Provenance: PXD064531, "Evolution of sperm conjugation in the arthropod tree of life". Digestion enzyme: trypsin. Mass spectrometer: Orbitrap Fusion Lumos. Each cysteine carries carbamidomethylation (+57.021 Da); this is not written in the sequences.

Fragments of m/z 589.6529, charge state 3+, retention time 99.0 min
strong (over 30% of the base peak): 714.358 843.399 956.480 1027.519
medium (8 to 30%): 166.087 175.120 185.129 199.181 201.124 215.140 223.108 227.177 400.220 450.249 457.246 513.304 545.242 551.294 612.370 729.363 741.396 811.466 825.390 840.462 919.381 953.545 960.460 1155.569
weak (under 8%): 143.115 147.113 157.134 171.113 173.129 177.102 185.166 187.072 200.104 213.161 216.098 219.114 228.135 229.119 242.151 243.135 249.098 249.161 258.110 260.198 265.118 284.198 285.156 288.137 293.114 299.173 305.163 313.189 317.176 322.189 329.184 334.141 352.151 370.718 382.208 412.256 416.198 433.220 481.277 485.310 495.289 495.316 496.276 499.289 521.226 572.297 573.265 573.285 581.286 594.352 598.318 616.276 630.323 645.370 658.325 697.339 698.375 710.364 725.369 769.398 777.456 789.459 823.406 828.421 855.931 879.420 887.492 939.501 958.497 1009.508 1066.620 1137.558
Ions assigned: 175.120 = y1+ | 322.189 = y2+ | 450.249 = y3+ | 551.294 = y4+ | 714.358 = y5+ | 843.399 = y6+ | 956.480 = y7+ | 1027.519 = y8+ | 1155.569 = y9+ | 201.124 = b2+ | 329.184 = b3+ | 400.220 = b4+ | 513.304 = b5+ | 612.370 = b6+ | 811.466 = b8+ | 305.163 = y2-NH3+ | 433.220 = y3-NH3+ | 697.339 = y5-NH3+ | 825.390 = y6-H2O+ | 1009.508 = y8-H2O+ | 1137.558 = y9-H2O+ | 382.208 = b4-H2O+ | 495.289 = b5-H2O+ | 496.276 = b5-NH3+ | 594.352 = b6-H2O+ | 173.129 = a2+ | 485.310 = a5+ | 157.134 = AL-CO internal | 185.129 = AL internal | 185.166 = LV-CO internal | 200.104 = QA internal | 213.161 = LV internal | 215.140 = LE-CO internal | 216.098 = SQ internal | 228.135 = VQ internal | 243.135 = LE internal | 265.118 = YT internal | 284.198 = ALV internal | 293.114 = EY internal | 299.173 = VQA internal | 313.189 = QAL internal | 412.256 = QALV internal
Peptide: LSQALVQALEYTQFR (confidence 99%)
PTMs: none
Chemical formula: C80H127N21O24
Monoisotopic mass: 1765.9363 Da
Mass error: +0.3 ppm
Explained intensity: 56%
Cleavages seen: 13 of 14
Source protein: CHK kinase-like domain-containing protein (g.23615, A0A1B6GDT0)
Position in protein: 399-413
Residues whose order the peaks leave open: L1-S2